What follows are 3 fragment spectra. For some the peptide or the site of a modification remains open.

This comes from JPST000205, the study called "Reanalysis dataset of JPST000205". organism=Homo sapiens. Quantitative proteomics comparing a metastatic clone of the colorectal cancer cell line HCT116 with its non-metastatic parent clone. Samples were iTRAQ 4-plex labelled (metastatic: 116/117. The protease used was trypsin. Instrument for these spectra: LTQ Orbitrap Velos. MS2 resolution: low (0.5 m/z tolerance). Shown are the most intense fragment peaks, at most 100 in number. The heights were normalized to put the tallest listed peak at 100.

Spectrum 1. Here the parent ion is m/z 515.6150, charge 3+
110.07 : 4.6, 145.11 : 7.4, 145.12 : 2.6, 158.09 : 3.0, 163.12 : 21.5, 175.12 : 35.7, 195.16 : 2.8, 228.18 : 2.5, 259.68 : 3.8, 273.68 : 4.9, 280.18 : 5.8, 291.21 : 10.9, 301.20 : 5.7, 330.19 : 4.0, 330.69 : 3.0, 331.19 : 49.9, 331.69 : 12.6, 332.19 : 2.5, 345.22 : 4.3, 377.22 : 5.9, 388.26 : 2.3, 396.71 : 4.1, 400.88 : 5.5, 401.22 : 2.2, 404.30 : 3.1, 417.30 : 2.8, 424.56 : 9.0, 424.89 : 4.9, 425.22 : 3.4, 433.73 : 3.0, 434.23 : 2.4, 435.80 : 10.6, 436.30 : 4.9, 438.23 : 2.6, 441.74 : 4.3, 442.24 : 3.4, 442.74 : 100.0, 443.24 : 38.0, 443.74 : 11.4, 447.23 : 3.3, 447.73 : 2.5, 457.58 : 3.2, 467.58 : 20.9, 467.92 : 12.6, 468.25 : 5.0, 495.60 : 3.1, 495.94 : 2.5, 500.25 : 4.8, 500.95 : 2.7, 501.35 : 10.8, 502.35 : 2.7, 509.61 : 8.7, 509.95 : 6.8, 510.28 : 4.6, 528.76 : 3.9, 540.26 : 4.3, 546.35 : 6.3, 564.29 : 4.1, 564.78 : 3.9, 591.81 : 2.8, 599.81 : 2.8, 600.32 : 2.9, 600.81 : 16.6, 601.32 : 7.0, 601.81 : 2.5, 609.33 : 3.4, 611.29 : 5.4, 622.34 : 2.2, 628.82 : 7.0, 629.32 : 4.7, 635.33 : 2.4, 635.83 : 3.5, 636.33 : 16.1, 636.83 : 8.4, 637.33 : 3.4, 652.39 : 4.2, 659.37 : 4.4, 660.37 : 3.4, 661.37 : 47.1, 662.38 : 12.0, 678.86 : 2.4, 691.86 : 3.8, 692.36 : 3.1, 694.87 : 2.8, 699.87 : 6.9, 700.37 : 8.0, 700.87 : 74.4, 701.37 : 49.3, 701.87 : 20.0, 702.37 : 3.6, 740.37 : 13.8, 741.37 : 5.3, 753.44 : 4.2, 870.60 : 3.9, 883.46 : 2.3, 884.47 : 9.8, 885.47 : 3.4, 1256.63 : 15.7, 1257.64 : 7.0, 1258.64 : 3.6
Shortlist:
#1 [iTRAQ4plex]-EARRINDEIER, very likely, 90%
Precursor error: +2.8 ppm
Bonds covered: 8 of 10
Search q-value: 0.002
Species: Homo sapiens
Fragment ions:
442.74  b6^2
331.19  y5^2
661.37  y5
175.12  y1
600.81  y9^2
636.33  y10^2
662.38  y5 isotope
501.35  b3
435.80  y7-H2O^2
884.47  b6
424.56  y10^3
509.61  prec-H2O^3
546.35  y4
345.22  b2
885.47  b6 isotope
417.30  y3
502.35  b3 isotope
388.26  y6^2

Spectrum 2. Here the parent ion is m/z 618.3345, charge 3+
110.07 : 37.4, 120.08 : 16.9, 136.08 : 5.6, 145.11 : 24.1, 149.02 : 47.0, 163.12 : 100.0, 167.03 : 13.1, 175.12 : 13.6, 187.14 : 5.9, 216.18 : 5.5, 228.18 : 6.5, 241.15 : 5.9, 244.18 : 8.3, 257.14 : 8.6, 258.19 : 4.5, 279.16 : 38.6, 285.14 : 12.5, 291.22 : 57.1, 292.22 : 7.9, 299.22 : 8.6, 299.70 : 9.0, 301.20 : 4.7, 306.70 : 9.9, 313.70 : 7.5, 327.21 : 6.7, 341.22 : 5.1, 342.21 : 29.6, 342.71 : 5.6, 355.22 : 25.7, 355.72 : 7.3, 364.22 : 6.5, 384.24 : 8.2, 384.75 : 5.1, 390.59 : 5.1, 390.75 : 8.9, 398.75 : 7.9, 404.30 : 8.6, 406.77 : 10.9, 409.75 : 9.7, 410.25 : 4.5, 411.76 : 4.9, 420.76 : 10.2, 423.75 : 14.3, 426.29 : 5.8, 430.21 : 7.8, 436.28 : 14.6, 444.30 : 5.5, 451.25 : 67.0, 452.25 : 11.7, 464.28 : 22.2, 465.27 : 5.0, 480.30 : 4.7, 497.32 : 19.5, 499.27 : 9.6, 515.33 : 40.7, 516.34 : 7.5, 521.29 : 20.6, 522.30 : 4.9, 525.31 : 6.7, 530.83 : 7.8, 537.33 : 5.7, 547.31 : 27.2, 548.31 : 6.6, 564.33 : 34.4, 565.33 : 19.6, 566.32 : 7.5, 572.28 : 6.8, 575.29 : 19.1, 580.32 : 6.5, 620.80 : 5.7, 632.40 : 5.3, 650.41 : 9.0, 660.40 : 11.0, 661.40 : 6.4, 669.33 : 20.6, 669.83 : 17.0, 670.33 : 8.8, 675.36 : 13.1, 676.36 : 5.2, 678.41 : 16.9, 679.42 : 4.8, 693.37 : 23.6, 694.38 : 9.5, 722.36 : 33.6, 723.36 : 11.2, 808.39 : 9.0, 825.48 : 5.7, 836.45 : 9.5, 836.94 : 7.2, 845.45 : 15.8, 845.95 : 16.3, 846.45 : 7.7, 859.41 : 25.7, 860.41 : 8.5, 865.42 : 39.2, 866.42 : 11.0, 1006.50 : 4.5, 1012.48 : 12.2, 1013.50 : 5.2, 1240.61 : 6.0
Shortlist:
#1 [iTRAQ4plex]-VLSAPPHFHFGQTNR as its M+1 isotope, very likely, 90%
Bonds covered: 11 of 14
Fragment ions:
515.33  b4
110.07  H immonium
722.36  y6
859.41  y7
145.11  y2^2
669.33  y11^2
497.32  b8^2 or b4-H2O
575.29  y5
120.08  F immonium
423.75  b7^2
175.12  y1
723.36  y6 isotope
860.41  y7 isotope
244.18  b1
430.21  y7^2
516.34  b4 isotope
572.28  y9^2
1240.61  y10
426.29  b3-H2O
620.80  y10^2
444.30  b3
216.18  a1
1006.50  y8

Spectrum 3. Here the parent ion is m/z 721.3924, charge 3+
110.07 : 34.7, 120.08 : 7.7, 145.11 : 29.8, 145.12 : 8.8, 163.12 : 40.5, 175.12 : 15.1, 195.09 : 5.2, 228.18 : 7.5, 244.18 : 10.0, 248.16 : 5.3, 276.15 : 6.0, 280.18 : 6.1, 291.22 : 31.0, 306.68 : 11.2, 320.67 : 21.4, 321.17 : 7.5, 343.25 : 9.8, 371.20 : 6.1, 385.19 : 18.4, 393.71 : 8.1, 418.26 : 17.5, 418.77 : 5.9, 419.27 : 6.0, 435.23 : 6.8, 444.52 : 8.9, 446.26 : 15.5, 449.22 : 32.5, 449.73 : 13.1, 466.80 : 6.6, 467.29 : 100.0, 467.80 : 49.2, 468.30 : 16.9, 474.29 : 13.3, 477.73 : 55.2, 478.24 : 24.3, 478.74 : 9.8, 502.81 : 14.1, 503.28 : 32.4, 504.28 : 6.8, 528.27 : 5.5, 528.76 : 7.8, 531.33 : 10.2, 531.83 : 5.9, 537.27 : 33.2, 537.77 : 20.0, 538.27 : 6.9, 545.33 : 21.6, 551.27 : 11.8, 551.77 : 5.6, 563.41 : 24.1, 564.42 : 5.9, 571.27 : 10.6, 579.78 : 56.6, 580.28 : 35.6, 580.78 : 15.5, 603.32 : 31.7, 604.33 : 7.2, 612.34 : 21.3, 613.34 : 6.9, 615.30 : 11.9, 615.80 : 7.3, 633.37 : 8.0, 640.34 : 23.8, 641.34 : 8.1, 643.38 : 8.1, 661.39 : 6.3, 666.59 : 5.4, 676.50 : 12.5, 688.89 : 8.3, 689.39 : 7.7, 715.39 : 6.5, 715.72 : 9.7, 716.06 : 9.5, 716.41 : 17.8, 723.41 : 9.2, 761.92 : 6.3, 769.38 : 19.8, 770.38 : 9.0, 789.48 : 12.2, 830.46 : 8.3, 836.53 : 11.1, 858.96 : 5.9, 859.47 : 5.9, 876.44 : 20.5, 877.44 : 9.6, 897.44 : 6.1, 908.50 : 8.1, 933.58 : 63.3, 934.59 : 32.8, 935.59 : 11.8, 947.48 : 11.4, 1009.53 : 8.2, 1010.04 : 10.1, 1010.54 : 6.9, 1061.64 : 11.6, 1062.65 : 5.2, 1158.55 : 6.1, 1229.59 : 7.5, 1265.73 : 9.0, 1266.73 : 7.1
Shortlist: unidentified